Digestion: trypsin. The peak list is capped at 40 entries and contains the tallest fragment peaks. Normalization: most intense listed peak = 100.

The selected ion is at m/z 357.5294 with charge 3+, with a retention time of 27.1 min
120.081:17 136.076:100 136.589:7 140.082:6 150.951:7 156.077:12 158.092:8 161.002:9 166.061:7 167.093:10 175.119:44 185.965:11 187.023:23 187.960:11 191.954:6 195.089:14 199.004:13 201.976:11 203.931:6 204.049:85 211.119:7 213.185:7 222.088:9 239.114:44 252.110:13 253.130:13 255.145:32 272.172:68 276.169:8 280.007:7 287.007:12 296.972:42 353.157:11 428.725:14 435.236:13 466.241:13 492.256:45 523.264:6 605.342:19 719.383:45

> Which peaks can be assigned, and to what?
136.076  imm. Y
272.172  y2
719.383  y6
492.256  y4
239.114  int TH
175.119  y1
255.145  y2-NH3
605.342  y5
428.725  y7²⁺
466.241  b4
435.236  y3
252.110  int HN
353.157  int THN
158.092  y1-NH3
136.589  y2²⁺
211.119  int TH-CO

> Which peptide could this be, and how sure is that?
LTHNLGYPR
Probability: 99%
Competing matches: none

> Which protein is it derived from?
5-methyltetrahydropteroyltriglutamate--homocysteine methyltransferase (metE, A0A918PYZ1, Echinicola pacifica), residues 2 to 10.